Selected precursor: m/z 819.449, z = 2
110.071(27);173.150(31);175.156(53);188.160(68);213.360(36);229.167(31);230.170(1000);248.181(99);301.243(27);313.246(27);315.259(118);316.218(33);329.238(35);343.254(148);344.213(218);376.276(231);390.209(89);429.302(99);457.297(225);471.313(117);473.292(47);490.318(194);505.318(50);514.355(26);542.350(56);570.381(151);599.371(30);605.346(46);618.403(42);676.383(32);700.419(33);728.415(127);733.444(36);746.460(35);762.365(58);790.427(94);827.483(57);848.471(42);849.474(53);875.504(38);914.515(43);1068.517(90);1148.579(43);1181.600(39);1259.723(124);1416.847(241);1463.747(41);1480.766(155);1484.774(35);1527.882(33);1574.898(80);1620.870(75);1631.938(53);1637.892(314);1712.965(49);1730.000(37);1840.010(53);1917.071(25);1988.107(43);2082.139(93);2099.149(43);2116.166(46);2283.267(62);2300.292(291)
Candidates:
* (tmt)-NLIYDNADNK(tmt)	0.99
Molecular formula: C66[13C]8H118N16[15N]2O23; Calculated monoisotopic mass: 1636.8826 Da; Intensity explained: 48%; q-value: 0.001; From protein: Plakophilin-3 (PKP3, Q9Y446); Protein's organism: Homo sapiens; Observed mass: 1636.883 Da; Residues whose order the peaks leave open: none
Marked peaks:
mz,ion
376.276,y1
490.318,y2
605.346,y3
676.383,y4
790.427,y5
1068.517,y7
1181.600,y8
344.213,b1
457.297,b2
570.381,b3
733.444,b4
848.471,b5
1148.579,b8
473.292,y2-17
316.218,a1
429.302,a2
1637.892,precursor
230.170,cleaved tag

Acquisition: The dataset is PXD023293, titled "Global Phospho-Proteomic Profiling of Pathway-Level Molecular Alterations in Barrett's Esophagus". This sample is of Homo sapiens origin. Sample details: material: esophageal biopsy; multiplexed: Barrett's esophagus, paired adjacent normal and non-Barrett's control biopsies. Digestion enzyme: trypsin. Mass spectrometer: Q Exactive HF-X. Note that fragments of known charge are reported as if singly charged.